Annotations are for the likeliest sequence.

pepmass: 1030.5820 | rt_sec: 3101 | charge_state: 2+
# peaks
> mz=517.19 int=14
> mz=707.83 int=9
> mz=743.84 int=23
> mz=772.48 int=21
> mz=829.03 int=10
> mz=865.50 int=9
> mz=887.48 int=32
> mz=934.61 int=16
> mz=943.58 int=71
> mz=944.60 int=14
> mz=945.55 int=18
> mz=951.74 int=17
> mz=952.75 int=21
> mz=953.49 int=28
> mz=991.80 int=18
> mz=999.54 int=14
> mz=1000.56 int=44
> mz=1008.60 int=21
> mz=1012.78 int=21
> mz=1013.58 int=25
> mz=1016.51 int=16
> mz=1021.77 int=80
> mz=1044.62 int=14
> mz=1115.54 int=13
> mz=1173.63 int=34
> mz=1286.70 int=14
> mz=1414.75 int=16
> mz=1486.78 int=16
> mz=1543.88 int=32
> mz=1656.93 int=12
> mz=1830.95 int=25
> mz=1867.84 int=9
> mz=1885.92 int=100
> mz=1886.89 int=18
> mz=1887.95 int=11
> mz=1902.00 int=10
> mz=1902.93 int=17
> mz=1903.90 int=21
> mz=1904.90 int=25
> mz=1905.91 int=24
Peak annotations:
| m/z | ion |
|---|---|
| 517.19 | y4 |
| 887.48 | y7 |
| 1016.51 | y8 |
| 1115.54 | y9 |
| 865.50 | y12(2+) |
| 945.55 | b4 |
| 1044.62 | b5 |
| 1173.63 | b6 |
| 1286.70 | b7 |
| 1414.75 | b8 |
| 707.83 | b8(2+) |
| 1543.88 | b9 |
| 772.48 | b9(2+) |
| 1656.93 | b10 |
| 829.03 | b10(2+) |
| 1885.92 | b12 |
| 943.58 | b12(2+) |
| 1021.77 | precursor-18(2+) |
| 1886.89 | b12 isotope |
Suggested sequence: (+229.16)-TNE(+14.02)K(+229.16)VELQELNDR
Assignment confidence: probable, 85%
Alternative assignments: none
Mods: a TMT 6/10/11-plex tag on the N-terminus, methylation on E3 and a TMT 6/10/11-plex tag on K4
Explained intensity: 56%
Observed mass: 2059.149 Da
Order not fixed by the main ion series: N2-K4, N11-D12

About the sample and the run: The sample was prepared from Homo sapiens. Experimental condition: material: formalin-fixed paraffin-embedded tumour tissue; clinical group: soft tissue sarcoma; mixed: 10 sarcoma patient samples plus pooled reference; fraction: high-pH fraction 04. The digestion used trypsin. Mass spectrometer Orbitrap Fusion Lumos, fragmentation CID. MS2 resolution: low (0.5 m/z tolerance).